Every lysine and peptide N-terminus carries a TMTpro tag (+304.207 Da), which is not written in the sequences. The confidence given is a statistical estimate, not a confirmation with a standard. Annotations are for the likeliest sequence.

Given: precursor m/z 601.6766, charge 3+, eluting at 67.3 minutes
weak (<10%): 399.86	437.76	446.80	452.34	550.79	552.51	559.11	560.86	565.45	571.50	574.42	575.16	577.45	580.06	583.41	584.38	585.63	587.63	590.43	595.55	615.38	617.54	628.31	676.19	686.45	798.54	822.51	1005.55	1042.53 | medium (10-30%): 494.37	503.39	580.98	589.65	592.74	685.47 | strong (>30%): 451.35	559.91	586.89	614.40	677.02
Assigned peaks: 451.35: y1 | 614.40: y2 | 685.47: y3 | 798.54: y4 | 399.86: y4++ | 446.80: b6++ | 1005.55: b7 | 503.39: b7++ | 559.91: b8++ | 595.55: b9++ | 677.02: b10++ | 494.37: b7-H2O++ | 452.34: y1 iso1 | 615.38: y2 iso1 | 686.45: y3 iso1
Rank 1: DAAENSLIAYK - 0.90
Modified residues: only the fixed ones
Calculated mass: 1802.0071 Da
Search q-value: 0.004
Stretches of unproven order: D1-S6

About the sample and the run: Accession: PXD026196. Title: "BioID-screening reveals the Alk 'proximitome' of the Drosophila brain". Source organism: Drosophila melanogaster. Streptavidin pull-down of biotinylated proteins from larval brains, on-bead LysC/trypsin digestion, TMTpro labelling, high-pH reversed-phase fractionation; nanoLC C18 on Orbitrap Fusion Lumos, data-dependent SPS-MS3 reporter quantitation. The sample: material: larval brain; extract: streptavidin pull-down of biotinylated proteins. enzyme=trypsin. Spectra were acquired by CID fragmentation; the instrument was Orbitrap Fusion Lumos. Low-resolution MS/MS; allow 0.5 m/z on fragment masses.